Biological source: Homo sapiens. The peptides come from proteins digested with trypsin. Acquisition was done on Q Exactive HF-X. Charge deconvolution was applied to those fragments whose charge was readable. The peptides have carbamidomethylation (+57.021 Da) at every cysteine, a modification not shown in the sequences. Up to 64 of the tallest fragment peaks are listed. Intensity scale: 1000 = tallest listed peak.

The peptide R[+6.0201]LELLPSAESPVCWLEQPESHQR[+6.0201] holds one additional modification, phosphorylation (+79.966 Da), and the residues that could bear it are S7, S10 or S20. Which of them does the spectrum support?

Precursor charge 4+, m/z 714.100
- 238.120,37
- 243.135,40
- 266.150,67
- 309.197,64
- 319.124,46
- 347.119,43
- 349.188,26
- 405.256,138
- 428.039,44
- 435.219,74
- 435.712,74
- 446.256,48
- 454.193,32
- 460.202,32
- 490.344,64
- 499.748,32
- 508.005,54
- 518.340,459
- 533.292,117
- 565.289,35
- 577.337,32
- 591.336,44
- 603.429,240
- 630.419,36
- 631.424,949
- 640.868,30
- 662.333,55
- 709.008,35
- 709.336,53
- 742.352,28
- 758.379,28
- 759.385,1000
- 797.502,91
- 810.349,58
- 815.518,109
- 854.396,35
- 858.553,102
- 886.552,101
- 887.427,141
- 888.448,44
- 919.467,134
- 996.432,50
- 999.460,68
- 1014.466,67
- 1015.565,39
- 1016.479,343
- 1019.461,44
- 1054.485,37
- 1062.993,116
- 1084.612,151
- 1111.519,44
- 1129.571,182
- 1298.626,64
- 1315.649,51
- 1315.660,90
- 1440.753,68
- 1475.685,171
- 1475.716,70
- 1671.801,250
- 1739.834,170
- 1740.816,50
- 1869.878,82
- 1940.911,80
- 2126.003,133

S10 carries the modification: R[+6.0201]LELLPSAES[+79.9663]PVCWLEQPESHQR[+6.0201]. Evidence: b7 at 815.518 and b8 at 886.552. Fits S10. Does not fit S7. The site that agrees with y6 at 759.385, y8 at 1016.479 and y13 at 1671.801 is S10 and not S20.

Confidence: 0.99
Annotated peaks:
| m/z | ion |
|---|---|
| 309.197 | y2 |
| 446.256 | y3 |
| 533.292 | y4 |
| 662.333 | y5 |
| 759.385 | y6 |
| 1016.479 | y8 |
| 1129.571 | y9 |
| 565.289 | y9++ |
| 1315.649 | y10 |
| 1475.685 | y11 |
| 1671.801 | y13 |
| 405.256 | b3 |
| 518.340 | b4 |
| 631.424 | b5 |
| 815.518 | b7 |
| 886.552 | b8 |
| 919.467 | b15++ |
| 742.352 | y6-NH3 |
| 435.219 | y7-H2O++ |
| 435.712 | y7-NH3++ |
| 999.460 | y8-NH3 |
| 499.748 | y8-H2O++ |
| 1298.626 | y10-NH3 |
| 1740.816 | y14-H3PO4 |
| 1869.878 | y15-H3PO4 |
| 1940.911 | y16-H3PO4 |
| 1014.466 | y17-H3PO4++ |
| 1062.993 | y18-H3PO4++ |
| 797.502 | b7-H2O |
| 1084.612 | b10-H3PO4 |
| 591.336 | b11-H3PO4++ |
| 640.868 | b12-H3PO4++ |
| 1440.753 | b13-H3PO4 |
| 854.396 | b14-NH3++ |
| 490.344 | a4 |
| 603.429 | a5 |
| 858.553 | a8 |
| 243.135 | internal LE |
| 319.124 | internal CW-CO |
| 347.119 | internal CW |
| 460.202 | internal CWL |